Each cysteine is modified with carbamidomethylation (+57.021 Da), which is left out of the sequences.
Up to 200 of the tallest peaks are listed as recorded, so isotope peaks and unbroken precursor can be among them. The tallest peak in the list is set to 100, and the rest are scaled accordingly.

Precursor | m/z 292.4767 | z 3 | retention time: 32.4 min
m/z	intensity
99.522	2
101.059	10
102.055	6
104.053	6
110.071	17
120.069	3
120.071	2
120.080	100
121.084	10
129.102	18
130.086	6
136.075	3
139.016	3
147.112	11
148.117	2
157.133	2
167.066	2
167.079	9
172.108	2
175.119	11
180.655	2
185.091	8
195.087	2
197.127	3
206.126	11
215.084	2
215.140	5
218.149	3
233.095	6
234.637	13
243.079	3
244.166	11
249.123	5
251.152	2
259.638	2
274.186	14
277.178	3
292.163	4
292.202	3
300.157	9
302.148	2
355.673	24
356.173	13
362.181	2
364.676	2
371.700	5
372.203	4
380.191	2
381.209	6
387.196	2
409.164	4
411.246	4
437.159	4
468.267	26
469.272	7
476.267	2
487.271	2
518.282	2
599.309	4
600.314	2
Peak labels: 175.119 y1 +R, 274.186 y2 +V, 411.246 y3 +H, 206.126 y3^2, 468.267 y4 +G, 234.637 y4^2, 599.309 y5 +M, 300.157 y5^2, 364.676 y6^2 +E, 355.673 y6-H2O^2, 249.123 a2, 195.087 int(GH), 102.055 imm. E, 104.053 imm. M, 110.071 imm. H, 120.080 imm. F, 121.084 imm. F iso1, 356.173 y6-H2O^2 iso1, 469.272 y4 iso1, 600.314 y5 iso1
Shortlist:
* FEMGHVR - 0.99
Modifications: none
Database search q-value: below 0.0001
Precursor neutral mass: 874.408 Da
Residues the ladder does not order: none

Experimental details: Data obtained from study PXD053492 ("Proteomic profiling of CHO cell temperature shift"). The sample under study is from Cricetulus griseus. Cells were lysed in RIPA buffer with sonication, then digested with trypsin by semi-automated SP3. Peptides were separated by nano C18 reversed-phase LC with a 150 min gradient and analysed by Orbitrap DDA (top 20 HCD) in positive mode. Sample details: strain: CHO-K1 (monoclonal antibody producing); material: cells; medium: SFM-II; treatment: temperature shift to 31 °C. The protease used was trypsin. Instrument used: Orbitrap Eclipse. Fragmentation used: HCD.